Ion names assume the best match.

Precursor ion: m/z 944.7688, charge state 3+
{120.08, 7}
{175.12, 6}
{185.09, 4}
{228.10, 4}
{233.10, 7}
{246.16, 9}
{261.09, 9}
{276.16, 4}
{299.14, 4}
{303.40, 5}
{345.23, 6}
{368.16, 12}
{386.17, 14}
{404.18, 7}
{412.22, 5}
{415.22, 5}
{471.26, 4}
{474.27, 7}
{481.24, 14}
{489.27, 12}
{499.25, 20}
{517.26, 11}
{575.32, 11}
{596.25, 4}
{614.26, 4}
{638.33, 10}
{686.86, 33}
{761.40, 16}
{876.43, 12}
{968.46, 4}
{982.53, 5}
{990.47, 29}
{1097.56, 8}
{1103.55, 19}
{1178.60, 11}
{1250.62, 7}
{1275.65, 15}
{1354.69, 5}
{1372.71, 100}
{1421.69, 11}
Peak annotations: imm. F 120.08; y1 175.12; a2 233.10; y2 246.16; b2 261.09; y3 345.23; y4 474.27; y5 575.32; b6-H2O 614.26; y6 761.40; y7 876.43; y8 990.47; y9 1103.55; y10 1250.62; y12 1421.69
What it could be:
1) EMVGNTYSQC(cam)IQGNFLNDWTEVAR | confident, 99%
Modified residues: carbamidomethylation on C10
Elemental formula: C121H182N34O41S2
Theoretical neutral mass: 2831.2643 Da
Precursor mass error: +7.1 ppm
Backbone bonds with an ion: 12 of 23
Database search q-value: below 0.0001
Protein: Probable enoyl-CoA hydratase, mitochondrial (Echs1, Q7JR58)
Precursor neutral mass: 2831.285 Da

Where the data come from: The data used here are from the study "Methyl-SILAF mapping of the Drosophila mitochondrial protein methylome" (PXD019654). This sample is of Drosophila melanogaster origin. Digested with trypsin. Frag. method: HCD.